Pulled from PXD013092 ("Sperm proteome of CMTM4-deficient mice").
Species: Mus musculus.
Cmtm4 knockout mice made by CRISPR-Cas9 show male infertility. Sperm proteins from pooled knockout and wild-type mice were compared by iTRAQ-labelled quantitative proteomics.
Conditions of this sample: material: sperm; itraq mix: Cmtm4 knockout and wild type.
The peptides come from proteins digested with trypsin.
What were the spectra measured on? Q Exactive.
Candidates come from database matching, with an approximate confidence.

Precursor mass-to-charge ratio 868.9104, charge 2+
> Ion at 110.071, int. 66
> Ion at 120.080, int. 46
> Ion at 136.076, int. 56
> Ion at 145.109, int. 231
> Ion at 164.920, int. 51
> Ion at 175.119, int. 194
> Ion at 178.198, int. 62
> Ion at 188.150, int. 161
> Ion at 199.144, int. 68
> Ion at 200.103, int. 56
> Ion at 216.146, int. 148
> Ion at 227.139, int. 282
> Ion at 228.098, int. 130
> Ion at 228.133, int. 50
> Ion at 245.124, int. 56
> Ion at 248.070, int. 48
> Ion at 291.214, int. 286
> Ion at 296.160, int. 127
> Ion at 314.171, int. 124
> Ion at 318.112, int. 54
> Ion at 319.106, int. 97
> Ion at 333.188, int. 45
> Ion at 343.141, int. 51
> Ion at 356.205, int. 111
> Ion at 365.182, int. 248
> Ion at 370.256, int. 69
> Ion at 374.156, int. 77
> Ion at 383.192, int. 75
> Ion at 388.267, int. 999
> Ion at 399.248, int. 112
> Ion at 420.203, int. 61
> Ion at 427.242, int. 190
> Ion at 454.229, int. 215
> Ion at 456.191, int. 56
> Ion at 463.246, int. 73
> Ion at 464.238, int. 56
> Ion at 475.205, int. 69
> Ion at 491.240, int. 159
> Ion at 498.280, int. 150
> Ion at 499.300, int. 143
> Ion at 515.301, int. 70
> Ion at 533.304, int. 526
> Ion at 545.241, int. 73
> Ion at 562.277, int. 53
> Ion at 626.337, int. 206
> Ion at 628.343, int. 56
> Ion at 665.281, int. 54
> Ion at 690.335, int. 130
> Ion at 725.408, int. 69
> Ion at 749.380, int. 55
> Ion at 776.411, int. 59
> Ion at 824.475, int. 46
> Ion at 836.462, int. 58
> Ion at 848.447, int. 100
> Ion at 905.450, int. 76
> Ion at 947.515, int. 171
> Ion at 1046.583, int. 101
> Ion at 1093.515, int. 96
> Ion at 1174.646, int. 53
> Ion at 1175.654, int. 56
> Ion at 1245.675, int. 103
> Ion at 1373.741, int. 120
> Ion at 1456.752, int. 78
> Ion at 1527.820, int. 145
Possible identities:
#1 [Acetyl]-AISC[Carbamidomethyl]AVGMEMQEPK[iTRAQ4plex] (99%)
Mods: acetylation on the N-terminus, carbamidomethylation on C4 and an iTRAQ 4-plex tag on K14
Formula: C69[13C]3H121N18[15N]O24S3
Error: -0.1 ppm
Matched intensity: 37%
Bond coverage: 8 of 13
From protein: Sodium-coupled neutral amino acid transporter 5 (Slc38a5, Q3U1J0)
Order not shown by the fragments: A1-I2, C4-A5, G7-M8, M10-E12
Fragment annotation:
145.109 → whole tag
199.144 → a2
227.139 → b2
228.133 → internal AVG
291.214 → y1
296.160 → b3-H2O
314.171 → b3
318.112 → internal GME
319.106 → internal SC[Carbamidomethyl]A
370.256 → y2-H2O
388.267 → y2
456.191 → b4-H2O
499.300 → y3-H2O
545.241 → b5
628.343 → y4-NH3
776.411 → y5
905.450 → y6
1093.515 → y8